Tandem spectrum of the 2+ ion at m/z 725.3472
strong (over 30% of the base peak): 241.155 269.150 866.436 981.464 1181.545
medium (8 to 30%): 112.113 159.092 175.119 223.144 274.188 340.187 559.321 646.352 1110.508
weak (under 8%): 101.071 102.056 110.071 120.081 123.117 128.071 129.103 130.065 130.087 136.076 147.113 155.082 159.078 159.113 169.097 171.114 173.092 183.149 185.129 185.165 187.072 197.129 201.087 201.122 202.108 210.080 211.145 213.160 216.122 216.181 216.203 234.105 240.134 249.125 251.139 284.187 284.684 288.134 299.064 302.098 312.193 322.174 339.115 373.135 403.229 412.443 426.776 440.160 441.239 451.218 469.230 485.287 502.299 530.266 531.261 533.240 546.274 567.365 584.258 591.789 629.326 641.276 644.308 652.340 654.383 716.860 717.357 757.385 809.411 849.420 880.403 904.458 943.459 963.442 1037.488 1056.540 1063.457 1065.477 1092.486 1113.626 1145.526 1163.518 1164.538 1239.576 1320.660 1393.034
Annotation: imm E (102.056), a1 (128.071), imm Y (136.076), int(AE-CO) (173.092), y1 (175.119), int(LA) (185.129), int(AE) (201.087), a2 (241.155), b2-H2O (251.139), b2 (269.150), y2 (274.188), int(EDG) (302.098), a3 (312.193), b3-H2O (322.174), b3 (340.187), int(AEDG) (373.135), y3 (403.229), b4-H2O (451.218), b4 (469.230), y4 (502.299), y5 (559.321), b5 (584.258), y6-NH3 (629.326), b6 (641.276), y6 (646.352), y7 (809.411), y8 (866.436), y9 (981.464), y10 (1110.508), y11 (1181.545)
Ranked matches:
1. [Delta:H(2)C(2)]-ELAEDGYSGVEVR (80%)
2. something else (20%)
Precursor neutral mass: 1448.680 Da

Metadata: Material from Mus musculus was analysed. Digest: trypsin. The measurements used Q Exactive HF as the mass spectrometer and HCD for fragmentation.